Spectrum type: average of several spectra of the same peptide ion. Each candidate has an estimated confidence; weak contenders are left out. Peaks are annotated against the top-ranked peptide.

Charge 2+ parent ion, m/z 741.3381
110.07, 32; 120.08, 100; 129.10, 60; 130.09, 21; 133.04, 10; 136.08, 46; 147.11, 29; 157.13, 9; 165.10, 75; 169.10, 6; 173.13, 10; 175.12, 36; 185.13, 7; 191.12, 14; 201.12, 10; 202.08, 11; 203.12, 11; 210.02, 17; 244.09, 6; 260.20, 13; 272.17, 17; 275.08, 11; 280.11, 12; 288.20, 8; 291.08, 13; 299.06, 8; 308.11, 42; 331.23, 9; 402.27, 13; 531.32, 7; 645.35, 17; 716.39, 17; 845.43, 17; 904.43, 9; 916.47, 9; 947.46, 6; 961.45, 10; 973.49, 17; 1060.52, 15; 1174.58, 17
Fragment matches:
147.11	y1 +K
260.20	y2 +L
331.23	y3 +A
402.27	y4 +A
531.32	y5 +E
645.35	y6 +N
716.39	y7 +A
845.43	y8 +E
916.47	y9 +A
973.49	y10 +G
1060.52	y11 +S
1174.58	y12 +N
308.11	b2 +FC(cam)
129.10	y1-H2O
130.09	y1-NH3
280.11	a2
157.13	internal AL-CO
185.13	internal AL
202.08	internal NS
244.09	internal NE
275.08	internal C(cam)N
120.08	imm(F)
133.04	imm(C(cam))
Possible identities:
- FC(cam)NSGAEANEAALK, high, 99%
Modifications: carbamidomethylation on C2
Chemical formula: C61H96N18O23S
Calculated monoisotopic mass: 1480.6616 Da
Intensity explained: 59%
Stretches of unproven order: F1-C2

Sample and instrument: Source species: Escherichia coli. Fragmentation was done with HCD.